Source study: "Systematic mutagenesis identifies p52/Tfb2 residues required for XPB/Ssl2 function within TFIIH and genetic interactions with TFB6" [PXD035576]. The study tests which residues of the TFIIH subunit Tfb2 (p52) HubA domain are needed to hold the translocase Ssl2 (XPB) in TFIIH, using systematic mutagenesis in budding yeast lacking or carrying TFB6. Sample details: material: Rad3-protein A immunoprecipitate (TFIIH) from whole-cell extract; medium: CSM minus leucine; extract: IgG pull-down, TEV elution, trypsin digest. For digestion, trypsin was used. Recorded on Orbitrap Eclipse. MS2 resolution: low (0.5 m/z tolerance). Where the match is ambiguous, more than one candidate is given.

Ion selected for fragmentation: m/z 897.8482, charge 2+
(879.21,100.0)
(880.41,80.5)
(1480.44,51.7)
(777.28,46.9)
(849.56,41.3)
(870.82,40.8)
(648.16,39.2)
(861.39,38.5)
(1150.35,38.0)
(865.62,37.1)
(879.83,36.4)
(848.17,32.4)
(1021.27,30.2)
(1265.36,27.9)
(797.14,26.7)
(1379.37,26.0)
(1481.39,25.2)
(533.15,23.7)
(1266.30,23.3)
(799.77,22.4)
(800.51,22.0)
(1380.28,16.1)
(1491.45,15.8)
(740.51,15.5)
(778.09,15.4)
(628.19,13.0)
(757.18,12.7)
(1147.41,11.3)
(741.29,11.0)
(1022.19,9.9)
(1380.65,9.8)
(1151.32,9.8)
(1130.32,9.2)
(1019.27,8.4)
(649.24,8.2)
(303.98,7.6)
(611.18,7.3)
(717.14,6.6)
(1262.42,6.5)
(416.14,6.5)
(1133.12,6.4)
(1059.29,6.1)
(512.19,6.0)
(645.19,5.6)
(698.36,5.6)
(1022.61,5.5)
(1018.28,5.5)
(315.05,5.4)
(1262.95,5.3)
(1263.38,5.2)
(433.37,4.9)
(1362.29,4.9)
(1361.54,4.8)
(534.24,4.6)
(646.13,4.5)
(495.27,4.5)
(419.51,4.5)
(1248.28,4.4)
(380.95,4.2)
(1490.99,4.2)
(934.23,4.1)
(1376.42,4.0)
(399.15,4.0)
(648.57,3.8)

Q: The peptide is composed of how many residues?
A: 15 residues long.

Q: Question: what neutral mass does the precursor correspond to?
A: Neutral mass: 1793.682 Da; formula: (m/z − 1.00728) × 2.

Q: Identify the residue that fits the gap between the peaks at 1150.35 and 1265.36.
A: The gap comes to 115.01. The residue that fits is aspartate (D), residue mass 115.03.

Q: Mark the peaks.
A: y2 +ER 303.98; y4 +ND 533.15; y5 +D 648.16; y6 +E 777.28; y8 +ED 1021.27; y9 +E 1150.35; y10 +D 1265.36; y11 +N 1379.37; y12 +T 1480.44; y13 2+ +I 797.14; b3 +SNI 315.05; b4 +T 416.14; b6 +ND 645.19; b9 +EED 1018.28; b10 +E 1147.41; b11 +D 1262.42; b12 +N 1376.42; b13 +D 1491.45; y10-NH3 1248.28; y11-NH3 1362.29; b4-NH3 399.15; b5-H2O 512.19; b6-NH3 628.19; b7-NH3 757.18; b10-NH3 1130.32; y4 iso1 534.24; y6 iso1 778.09; y8 iso1 1022.19; y9 iso1 1151.32; y10 iso1 1266.30; y11 iso1 1380.28; y12 iso1 1481.39

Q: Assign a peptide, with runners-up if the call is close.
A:
1. SNITNDEEDEDNDER - 99%

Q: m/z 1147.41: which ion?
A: What appears at m/z 1147.41 is b10, namely the first 10 residues (SNITNDEEDE), charge 1+.

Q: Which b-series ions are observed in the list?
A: b3, b4, b6, b9, b10, b11, b12 and b13.

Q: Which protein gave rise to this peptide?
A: General transcription and DNA repair factor IIH subunit TFB1 (TFB1, P32776), residues 402 to 416.